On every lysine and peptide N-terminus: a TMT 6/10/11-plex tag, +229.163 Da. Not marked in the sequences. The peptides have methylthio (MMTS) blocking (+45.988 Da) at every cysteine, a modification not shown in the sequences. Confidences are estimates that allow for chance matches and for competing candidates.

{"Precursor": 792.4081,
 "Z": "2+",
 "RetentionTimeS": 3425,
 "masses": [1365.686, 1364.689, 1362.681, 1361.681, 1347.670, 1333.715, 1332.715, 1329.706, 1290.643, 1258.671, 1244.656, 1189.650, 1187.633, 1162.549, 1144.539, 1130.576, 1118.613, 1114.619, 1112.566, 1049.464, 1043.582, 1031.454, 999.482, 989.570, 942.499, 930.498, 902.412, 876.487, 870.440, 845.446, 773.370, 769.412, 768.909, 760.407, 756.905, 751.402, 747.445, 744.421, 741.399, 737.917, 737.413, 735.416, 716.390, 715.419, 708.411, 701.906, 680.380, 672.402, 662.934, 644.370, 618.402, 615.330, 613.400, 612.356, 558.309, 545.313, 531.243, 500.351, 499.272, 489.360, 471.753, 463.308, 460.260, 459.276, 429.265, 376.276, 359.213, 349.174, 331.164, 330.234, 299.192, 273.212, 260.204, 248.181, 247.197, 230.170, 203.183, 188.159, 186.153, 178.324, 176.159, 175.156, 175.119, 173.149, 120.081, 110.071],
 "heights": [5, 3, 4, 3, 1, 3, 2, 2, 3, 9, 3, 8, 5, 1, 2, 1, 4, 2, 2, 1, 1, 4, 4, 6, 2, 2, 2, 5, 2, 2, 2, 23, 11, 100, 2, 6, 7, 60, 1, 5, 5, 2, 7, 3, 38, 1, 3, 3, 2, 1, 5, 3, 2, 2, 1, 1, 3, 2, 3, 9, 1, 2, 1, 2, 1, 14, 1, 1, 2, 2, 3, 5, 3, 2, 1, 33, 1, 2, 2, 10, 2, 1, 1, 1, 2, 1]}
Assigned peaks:
- 376.276: y1 +K
- 489.360: y2 +L
- 618.402: y3 +E
- 747.445: y4 +E
- 876.487: y5 +E
- 989.570: y6 +L
- 1118.613: y7 +E
- 1187.633: y8-18
- 230.170: whole tag
Interpretation: CSELEEELK (prob. 90%)
PTMs: only the fixed ones
Formula: C61[13C]8H116N12[15N]2O23S2
Calculated monoisotopic mass: 1582.7988 Da
Matched intensity: 18%
Bond coverage: 7 of 8
Neutral mass: 1582.802 Da
Residues whose order the peaks leave open: C1-S2

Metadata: Taxon: Mus musculus. Recorded for this sample: strain: C57BL/6J; material: quadriceps muscle; extract: TiO2 phosphopeptide enrichment (acetyl-lysine flow-through); sex: male; mixed groups: young, aged, aged + Corylin, pooled reference. Enzymatic digestion was performed using trypsin. Acquired on Orbitrap Fusion Lumos.